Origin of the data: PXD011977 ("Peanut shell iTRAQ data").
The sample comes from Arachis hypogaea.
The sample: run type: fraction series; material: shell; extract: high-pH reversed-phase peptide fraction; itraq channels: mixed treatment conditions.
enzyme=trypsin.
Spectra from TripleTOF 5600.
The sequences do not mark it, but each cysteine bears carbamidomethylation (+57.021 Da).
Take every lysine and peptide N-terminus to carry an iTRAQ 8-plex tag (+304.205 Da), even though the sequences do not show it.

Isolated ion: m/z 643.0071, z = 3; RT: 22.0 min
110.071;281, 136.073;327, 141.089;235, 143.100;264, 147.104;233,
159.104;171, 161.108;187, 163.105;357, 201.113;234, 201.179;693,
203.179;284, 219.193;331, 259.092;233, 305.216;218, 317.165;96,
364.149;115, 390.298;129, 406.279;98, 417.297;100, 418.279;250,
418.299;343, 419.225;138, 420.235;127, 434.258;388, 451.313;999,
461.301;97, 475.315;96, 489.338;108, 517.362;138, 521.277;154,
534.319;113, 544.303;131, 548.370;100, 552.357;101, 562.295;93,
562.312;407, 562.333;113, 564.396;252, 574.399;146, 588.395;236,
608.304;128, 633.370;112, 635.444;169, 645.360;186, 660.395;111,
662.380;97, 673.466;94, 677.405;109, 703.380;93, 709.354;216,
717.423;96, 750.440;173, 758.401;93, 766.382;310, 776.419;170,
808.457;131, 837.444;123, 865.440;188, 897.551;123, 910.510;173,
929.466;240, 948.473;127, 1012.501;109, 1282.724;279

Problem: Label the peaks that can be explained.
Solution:
- y1 +K, 451.313
- y2 +L, 564.396
- y3 +A, 635.444
- y5 +FD, 897.551
- b1 +E, 434.258
- b2 +Q, 562.312
- b3 +M[Oxidation], 709.354
- b4 +G, 766.382
- b2-H2O, 544.303
- b3-CH4SO, 645.360
- b5-CH4SO, 865.440
- a2, 534.319
- imm Y, 136.073
- whole tag, 305.216

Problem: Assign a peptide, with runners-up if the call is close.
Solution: EQM[Oxidation]GYTFDALK
P(correct): 0.99
Lower-ranked matches: none found

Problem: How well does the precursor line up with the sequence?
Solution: Theory gives m/z 643.0079; the error is then -1.2 ppm.

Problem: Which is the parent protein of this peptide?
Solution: Complex III subunit II (Ahy_B08g094418, A0A444Y8T0), residues 1191 to 1201 (other genes whose proteins hold it: 4).

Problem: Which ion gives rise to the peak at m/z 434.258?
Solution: The identity of the m/z 434.258 peak is b1: the first residue (E), charge 1+.

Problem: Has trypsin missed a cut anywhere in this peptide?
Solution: It has none.